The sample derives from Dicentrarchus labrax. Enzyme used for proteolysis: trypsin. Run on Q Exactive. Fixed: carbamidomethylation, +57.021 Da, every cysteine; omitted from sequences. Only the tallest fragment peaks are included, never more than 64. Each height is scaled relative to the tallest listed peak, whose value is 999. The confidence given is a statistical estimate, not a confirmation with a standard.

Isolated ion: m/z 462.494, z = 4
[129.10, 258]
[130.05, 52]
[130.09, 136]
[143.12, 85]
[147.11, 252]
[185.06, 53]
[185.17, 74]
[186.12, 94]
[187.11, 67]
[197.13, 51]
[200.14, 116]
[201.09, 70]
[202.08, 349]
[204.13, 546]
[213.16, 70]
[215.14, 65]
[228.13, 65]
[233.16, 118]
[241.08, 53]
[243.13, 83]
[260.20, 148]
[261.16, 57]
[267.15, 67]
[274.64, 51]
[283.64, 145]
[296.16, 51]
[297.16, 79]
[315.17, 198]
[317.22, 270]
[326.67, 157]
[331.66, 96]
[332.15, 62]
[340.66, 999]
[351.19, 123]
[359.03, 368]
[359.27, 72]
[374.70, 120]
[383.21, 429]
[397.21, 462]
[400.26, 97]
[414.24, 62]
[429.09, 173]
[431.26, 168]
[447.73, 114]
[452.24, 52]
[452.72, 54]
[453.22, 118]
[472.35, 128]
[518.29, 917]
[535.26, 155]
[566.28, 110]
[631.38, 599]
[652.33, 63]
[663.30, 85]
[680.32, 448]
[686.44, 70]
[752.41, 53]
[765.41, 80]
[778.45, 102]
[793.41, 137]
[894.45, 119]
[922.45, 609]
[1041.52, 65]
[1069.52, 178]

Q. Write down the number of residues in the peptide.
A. The peptide has 16 residues.

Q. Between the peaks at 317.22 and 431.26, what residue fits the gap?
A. It works out to 114.04, which fits asparagine (N) (residue mass 114.04).

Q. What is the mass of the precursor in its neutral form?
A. Mass (neutral) 1845.947 Da, computed as (m/z − 1.00728) × 4.

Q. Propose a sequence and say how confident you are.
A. RGHTNNLEFFLSNIGK 99%

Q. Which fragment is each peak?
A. 129.10 y1-H2O, 130.09 y1-NH3, 147.11 y1, 186.12 y2-H2O, 187.11 y2-NH3, 200.14 int(NL-CO), 202.08 int(SN), 204.13 y2, 215.14 int(LE-CO), 228.13 int(NL), 233.16 int(FL-CO), 243.13 int(LE), 261.16 int(FL), 274.64 b5-H2O++, 283.64 b5++, 297.16 int(LSN-H2O), 315.17 int(LSN), 317.22 y3, 331.66 b6-H2O++, 332.15 b6-NH3++, 340.66 b6++, 351.19 b3, 397.21 b7++, 414.24 y4-NH3, 431.26 y4, 452.24 b4, 452.72 b8-H2O++, 453.22 b8-NH3++, 518.29 y5, 535.26 b9++, 566.28 b5, 631.38 y6, 652.33 a6, 663.30 b6-NH3, 680.32 b6, 765.41 a7, 778.45 y7, 793.41 b7, 894.45 a8, 922.45 b8, 1041.52 a9, 1069.52 b9